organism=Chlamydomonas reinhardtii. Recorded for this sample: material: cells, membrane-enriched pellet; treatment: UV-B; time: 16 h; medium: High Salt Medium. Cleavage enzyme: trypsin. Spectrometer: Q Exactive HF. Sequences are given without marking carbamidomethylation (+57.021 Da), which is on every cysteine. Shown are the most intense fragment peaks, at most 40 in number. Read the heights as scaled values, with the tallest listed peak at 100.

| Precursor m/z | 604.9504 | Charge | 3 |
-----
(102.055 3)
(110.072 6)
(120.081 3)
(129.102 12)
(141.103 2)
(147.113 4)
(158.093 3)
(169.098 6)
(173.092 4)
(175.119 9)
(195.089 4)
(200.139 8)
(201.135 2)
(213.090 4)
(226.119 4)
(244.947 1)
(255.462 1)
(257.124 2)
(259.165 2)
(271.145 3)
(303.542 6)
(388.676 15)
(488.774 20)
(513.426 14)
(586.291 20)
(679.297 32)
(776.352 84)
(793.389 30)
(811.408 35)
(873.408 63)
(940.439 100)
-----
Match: ELERDPAEPPSTSGGDR
Assignment confidence: 90%
Modified residues: none
Matched intensity: 76%
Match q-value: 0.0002
Protein: Amine oxidase domain-containing protein (CHLRE_09g407200v5, A0A2K3DFE7)
Position in protein: 63-79
Taxon: Chlamydomonas reinhardtii
Measured neutral mass: 1811.829 Da
Peak identities:
102.055,a1
141.103,internal-PA-CO
158.093,y1-NH3
169.098,internal-PA
175.119,y1
388.676,y8^2+
679.297,y7
776.352,y8
793.389,b7-H2O
811.408,b7
873.408,y9
940.439,b8